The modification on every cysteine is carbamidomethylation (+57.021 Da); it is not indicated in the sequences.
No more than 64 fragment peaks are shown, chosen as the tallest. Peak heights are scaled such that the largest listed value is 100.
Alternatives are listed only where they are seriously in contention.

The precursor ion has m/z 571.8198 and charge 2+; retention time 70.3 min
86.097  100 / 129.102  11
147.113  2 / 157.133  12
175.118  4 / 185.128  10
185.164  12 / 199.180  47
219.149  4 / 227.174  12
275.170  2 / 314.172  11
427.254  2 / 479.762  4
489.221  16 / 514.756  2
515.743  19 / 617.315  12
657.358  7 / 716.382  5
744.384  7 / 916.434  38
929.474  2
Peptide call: AIELVKPGCR
Estimated confidence: likely, 75%
Next best: AIEIVKPGCR (long shot, 25%)
Fragment assignments, assuming the first:
  86.097 immonium L/I
  489.221 y4+
  157.133 a2+
  617.315 y5+
  314.172 b3+
  185.128 b2+
  716.382 y6+
  479.762 y8++
  175.118 y1+
  427.254 b4+

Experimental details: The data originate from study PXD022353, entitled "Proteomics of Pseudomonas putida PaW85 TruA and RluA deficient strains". Origin (species): Pseudomonas putida KT2440. The study asks how loss of the tRNA pseudouridine synthases TruA or RluA changes the proteome of Pseudomonas putida, in relation to an elevated mutation frequency. Wild-type, truA deletion and rluA deletion strains were grown in three independent cultures each to mid-log phase and compared by label-free whole-cell proteomics. Recorded for this sample: strain: PaW85 (KT2440 isogenic); material: whole cells; genotype: wild type; medium: M9 glucose + casamino acids; time: mid-log phase. The protease here was trypsin. Instrument | LTQ Orbitrap XL.